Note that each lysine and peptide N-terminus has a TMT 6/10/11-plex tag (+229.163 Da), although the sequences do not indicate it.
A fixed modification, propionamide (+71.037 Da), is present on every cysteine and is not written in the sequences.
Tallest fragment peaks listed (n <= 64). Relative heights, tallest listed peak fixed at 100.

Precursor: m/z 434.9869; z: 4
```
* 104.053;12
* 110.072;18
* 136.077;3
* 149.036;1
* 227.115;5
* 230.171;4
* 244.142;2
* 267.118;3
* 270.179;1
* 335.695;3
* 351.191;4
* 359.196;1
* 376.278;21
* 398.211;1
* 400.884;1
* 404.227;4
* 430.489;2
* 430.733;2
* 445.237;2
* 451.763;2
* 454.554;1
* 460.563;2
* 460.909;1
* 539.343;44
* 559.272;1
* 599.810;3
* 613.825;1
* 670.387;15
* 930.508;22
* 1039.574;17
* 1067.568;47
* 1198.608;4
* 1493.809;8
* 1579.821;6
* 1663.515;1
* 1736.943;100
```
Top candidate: SRP(+15.99)GLCHMYK
Estimated probability: 30%
Neutral mass: 1735.918 Da
Ion assignments: 104.053 = imm(M) | 110.072 = imm(H) | 136.077 = imm(Y) | 230.171 = whole tag | 270.179 = y2++ | 335.695 = y3++ | 376.278 = y1+ | 404.227 = y4++ | 430.489 = precursor-H2O++++ | 430.733 = precursor-NH3++++ | 539.343 = y2+ | 599.810 = b8++ | 670.387 = y3+ | 930.508 = b6+ | 1039.574 = a7+ | 1067.568 = b7+ | 1198.608 = b8+ | 1736.943 = precursor+

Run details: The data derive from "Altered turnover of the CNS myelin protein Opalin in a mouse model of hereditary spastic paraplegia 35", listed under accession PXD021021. The biological source of the sample is Mus musculus. Sample details: material: brain myelin; mixed conditions: wild type and FA2H knockout at 6, 13 and 17 months. Enzyme used for proteolysis: trypsin. The mass spectrometer used for acquisition was LTQ Orbitrap Velos. Processing: isotope clusters collapsed and converted to charge 1; other peaks left as measured.